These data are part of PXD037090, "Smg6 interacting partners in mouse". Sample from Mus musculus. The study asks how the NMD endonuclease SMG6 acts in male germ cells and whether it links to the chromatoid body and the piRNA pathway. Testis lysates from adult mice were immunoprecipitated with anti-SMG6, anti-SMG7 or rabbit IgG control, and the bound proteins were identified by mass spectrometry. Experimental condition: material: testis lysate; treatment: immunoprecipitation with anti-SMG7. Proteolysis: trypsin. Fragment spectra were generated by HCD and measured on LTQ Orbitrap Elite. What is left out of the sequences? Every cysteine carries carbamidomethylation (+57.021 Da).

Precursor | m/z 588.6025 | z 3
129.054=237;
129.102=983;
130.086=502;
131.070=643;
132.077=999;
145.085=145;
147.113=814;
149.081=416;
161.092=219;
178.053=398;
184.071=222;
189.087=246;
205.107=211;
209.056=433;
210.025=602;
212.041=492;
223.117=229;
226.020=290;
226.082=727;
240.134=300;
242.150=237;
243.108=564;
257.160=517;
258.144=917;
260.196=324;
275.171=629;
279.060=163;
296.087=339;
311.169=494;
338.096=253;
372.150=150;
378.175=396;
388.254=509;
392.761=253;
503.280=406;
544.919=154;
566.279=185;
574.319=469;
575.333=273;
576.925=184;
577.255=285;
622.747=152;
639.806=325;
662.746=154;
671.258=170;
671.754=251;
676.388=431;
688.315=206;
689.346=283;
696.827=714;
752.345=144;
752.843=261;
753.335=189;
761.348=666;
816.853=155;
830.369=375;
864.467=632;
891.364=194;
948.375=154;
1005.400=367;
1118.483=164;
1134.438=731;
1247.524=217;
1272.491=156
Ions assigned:
ion	m/z
y1 +K	147.11
y2 +Q	275.17
y3 +I	388.25
y4 +D	503.28
y5 +A	574.32
y6 +D	689.35
y11^2+	639.81
y12^2+ +N	696.83
y13^2+ +E	761.35
b2 +NQ	243.11
b3 +E	372.15
y1-H2O	129.10
y1-NH3	130.09
y2-H2O	257.16
y2-NH3	258.14
y12-NH3^2+	688.32
y13-H2O^2+	752.35
y13-NH3^2+	752.84
b2-NH3	226.08
b11-NH3^2+	622.75
Leading candidate: NQENFRDGNDADIQK (99%)
Formula: C71H110N24O29; Precursor error: -0.8 ppm; Share of listed intensity explained: 42%; Backbone bonds with an ion: 9 of 14; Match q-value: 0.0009; Protein: RIKEN cDNA 4930407I10 gene (4930407I10Rik, D3Z5T8); Observed mass: 1762.786 Da